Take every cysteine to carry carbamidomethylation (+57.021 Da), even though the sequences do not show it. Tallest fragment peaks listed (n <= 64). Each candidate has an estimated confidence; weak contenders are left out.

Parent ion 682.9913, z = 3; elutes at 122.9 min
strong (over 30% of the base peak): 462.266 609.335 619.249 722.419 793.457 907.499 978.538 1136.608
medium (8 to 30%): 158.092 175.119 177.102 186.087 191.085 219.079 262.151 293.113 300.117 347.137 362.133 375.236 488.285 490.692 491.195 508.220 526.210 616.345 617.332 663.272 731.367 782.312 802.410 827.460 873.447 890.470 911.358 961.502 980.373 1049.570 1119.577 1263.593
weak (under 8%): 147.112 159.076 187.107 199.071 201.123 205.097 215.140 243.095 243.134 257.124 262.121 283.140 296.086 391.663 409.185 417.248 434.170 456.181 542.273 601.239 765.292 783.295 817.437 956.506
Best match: M(+15.99)AQSGQYESAANALFSLSR (prob. 99%)
Molecular formula: C86H135N25O31S
Theoretical neutral mass: 2045.9477 Da
Error: +2.2 ppm
Share of listed intensity explained: 72%
Protein match: Tetratricopeptide repeat protein (B9G79_14350, A0A1Z3NB19)
Protein's organism: Bdellovibrio bacteriovorus
Measured neutral mass: 2045.952 Da
Order taken from the database: M1-A2
Annotation: {"175.12": "y1+", "262.15": "y2+", "375.24": "y3+", "462.27": "y4+", "609.34": "y5+", "722.42": "y6+", "793.46": "y7+", "907.50": "y8+", "978.54": "y9+", "1049.57": "y10+", "1136.61": "y11+", "219.08": "b2+", "347.14": "b3+", "434.17": "b4+", "491.20": "b5+", "619.25": "b6+", "782.31": "b7+", "911.36": "b8+", "158.09": "y1-NH3+", "890.47": "y8-NH3+", "961.50": "y9-NH3+", "1119.58": "y11-NH3+", "283.14": "b3-CH4SO+", "601.24": "b6-H2O+", "765.29": "b7-NH3+", "980.37": "b9-H2O+", "191.09": "a2+", "159.08": "int SA", "186.09": "int GQ", "201.12": "int SL", "257.12": "int AAN", "293.11": "int YE"}
Another precursor seems to contribute: GFGFVEMSDDSAADQAIER (3+), giving b2+ 205.10, b3+ 262.12, b4+ 409.19, y3+ 417.25, y4+ 488.29, y5+ 616.35, y6+ 731.37, y7+ 802.41, y8+ 873.45

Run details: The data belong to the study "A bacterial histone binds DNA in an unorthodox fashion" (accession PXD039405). Experimental condition: organism: Bdellovibrio bacteriovorus; material: cells; extract: whole cell extract; method: Q Exactive, HCD, 120 min gradient. The proteins underwent trypsin digestion. The experiment used HCD for fragmentation.